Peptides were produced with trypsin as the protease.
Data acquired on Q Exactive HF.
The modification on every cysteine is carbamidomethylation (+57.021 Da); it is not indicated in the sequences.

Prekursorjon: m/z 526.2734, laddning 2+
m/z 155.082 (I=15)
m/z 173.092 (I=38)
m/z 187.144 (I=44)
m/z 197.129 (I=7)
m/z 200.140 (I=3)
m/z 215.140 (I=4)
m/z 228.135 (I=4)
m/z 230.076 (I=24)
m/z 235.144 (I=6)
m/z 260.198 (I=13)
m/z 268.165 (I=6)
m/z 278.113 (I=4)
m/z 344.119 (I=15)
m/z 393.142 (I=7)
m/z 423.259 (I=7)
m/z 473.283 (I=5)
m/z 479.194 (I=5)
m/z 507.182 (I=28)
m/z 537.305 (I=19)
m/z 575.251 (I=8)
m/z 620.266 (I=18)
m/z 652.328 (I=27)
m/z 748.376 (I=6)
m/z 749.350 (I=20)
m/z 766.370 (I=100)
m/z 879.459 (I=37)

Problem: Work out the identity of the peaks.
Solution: 155.082: b(2)-H2O, 173.092: b(2), 187.144: internal TI-CO, 197.129: internal TI-H2O, 200.140: internal IN-CO, 215.140: internal TI, 228.135: internal IN, 230.076: internal ND, 260.198: y(2), 268.165: b(3)-H2O, 278.113: internal NY, 344.119: internal NDN, 393.142: internal DNY, 423.259: y(3), 507.182: internal NDNY, 537.305: y(4), 652.328: y(5), 749.350: y(6)-NH3, 766.370: y(6), 879.459: y(7)

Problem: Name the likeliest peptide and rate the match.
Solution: ATINDNYLK
Estimated probability: 0.99

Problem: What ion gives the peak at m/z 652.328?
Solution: The ion observed at m/z 652.328 is y(5). It represents the last 5 residues (DNYLK), charge 1+.

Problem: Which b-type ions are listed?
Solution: b2.

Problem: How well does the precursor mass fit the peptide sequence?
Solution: Compared with the calculated m/z (526.2746), the error amounts to -2.2 ppm.

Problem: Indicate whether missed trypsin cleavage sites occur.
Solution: No missed cleavages.